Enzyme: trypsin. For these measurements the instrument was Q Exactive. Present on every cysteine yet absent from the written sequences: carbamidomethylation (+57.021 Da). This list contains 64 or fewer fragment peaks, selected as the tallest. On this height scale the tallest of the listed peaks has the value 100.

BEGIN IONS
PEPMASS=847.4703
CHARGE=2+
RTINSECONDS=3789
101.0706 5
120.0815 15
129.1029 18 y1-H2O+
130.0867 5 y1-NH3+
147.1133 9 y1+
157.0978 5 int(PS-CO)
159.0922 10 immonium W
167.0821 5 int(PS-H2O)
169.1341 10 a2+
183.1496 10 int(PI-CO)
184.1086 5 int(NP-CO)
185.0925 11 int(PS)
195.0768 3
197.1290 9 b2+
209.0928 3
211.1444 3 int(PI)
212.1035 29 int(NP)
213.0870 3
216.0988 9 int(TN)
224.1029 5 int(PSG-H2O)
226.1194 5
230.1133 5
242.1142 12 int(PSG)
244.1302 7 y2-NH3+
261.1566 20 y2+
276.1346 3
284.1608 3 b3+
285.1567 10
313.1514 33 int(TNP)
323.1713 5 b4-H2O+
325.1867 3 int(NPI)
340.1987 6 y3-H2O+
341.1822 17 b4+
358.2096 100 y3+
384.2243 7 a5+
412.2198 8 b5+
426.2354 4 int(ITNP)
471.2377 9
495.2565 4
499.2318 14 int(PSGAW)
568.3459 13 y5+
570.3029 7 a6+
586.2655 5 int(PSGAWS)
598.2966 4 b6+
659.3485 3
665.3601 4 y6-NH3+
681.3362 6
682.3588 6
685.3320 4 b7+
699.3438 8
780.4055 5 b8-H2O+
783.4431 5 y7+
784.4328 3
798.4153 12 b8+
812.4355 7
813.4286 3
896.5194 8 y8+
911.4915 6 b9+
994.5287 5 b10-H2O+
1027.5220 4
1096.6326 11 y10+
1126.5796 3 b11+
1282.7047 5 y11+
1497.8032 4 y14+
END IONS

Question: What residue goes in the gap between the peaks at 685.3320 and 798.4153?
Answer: The distance between the peaks is 113.0833, which fits the residue mass of leucine or isoleucine (L/I), 113.0841.

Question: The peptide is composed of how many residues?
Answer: It contains 16 residues.

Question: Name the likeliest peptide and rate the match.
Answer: {"VPSGAWSLITNPIPNK": "very high, 98%"}

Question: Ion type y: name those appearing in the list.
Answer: y1, y2, y3, y5, y7, y8, y10, y11 and y14.

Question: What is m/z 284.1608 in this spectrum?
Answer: At m/z 284.1608 the ion is b3+, which denotes the first 3 residues (VPS), charge 1+.

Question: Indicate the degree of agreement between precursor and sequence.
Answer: m/z (calc) = 847.4672; error = +3.6 ppm.